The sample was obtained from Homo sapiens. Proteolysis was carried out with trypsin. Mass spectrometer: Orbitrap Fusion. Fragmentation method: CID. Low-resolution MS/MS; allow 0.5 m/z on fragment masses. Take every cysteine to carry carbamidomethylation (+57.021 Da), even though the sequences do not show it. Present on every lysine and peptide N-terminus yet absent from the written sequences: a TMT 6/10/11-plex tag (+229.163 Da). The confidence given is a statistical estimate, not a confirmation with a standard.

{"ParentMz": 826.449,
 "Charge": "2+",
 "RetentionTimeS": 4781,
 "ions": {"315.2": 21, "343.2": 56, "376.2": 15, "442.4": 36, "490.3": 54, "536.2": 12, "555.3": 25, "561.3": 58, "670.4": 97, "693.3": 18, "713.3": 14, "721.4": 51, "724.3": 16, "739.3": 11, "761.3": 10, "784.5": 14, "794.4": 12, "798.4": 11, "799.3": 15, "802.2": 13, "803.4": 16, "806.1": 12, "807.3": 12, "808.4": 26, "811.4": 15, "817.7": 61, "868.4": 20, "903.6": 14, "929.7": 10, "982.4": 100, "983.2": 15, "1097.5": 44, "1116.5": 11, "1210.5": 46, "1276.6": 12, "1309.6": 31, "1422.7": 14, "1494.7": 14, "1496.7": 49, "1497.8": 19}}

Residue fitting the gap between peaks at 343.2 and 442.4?
The gap is 99.2, which matches valine (V), residue mass 99.1.

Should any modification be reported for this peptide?
No modification to report.

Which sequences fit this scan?
LVIDNGSGMCK (99%)

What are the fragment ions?
a1 315.2 | b1 343.2 | y1 376.2 | b2 442.4 | y2 536.2 | b3 555.3 | b4 670.4 | y4 724.3 | b5 784.5 | y5-NH3 794.4 | y5 811.4 | precursor-H2O++ 817.7 | y6 868.4 | y7 982.4 | y8 1097.5 | b9 1116.5 | y9 1210.5 | b10 1276.6 | y10 1309.6

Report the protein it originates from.
Actin, cytoplasmic 2 (ACTG1, P63261), residues 8 to 18 (not unique: other genes encoding it, 5).

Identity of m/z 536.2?
The m/z 536.2 peak is y2, meaning the last 2 residues (CK), charge 1+.

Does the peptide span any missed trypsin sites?
Count: 0.

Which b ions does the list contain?
b1, b2, b3, b4, b5, b9 and b10.